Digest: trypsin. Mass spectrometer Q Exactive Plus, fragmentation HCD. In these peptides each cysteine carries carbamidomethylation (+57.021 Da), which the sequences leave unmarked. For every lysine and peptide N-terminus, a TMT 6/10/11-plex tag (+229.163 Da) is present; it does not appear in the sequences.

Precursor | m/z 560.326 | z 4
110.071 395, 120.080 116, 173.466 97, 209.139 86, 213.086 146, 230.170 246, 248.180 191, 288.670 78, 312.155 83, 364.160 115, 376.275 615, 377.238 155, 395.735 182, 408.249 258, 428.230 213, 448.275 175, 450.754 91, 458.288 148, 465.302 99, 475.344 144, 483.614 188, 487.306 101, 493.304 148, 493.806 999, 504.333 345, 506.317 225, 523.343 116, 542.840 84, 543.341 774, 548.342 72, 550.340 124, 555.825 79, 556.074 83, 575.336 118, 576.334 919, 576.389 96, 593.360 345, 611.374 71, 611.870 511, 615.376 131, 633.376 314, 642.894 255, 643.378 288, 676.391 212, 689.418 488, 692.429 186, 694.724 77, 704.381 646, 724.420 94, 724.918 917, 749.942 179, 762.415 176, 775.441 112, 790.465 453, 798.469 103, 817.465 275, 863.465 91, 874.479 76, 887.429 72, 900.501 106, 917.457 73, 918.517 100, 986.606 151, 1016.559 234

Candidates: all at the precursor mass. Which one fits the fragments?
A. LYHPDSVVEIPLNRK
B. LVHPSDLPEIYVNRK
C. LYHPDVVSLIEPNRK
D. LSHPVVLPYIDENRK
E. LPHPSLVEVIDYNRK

Select C (LYHPDVVSLIEPNRK). Matched ions (b and y): 7 for A, 1 for B, 10 for C, 1 for D and 2 for E.

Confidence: good
Fragment annotation:
  110.071 imm. H
  230.170 whole tag
  312.155 int(PDV)
  376.275 y1
  428.230 b5²⁺
  493.304 y6²⁺
  506.317 b2
  555.825 prec-H2O⁴⁺
  556.074 prec-NH3⁴⁺
  593.360 y8²⁺
  615.376 a3
  642.894 y9²⁺
  643.378 b3
  692.429 y10²⁺
  749.942 y11²⁺
  798.469 y12²⁺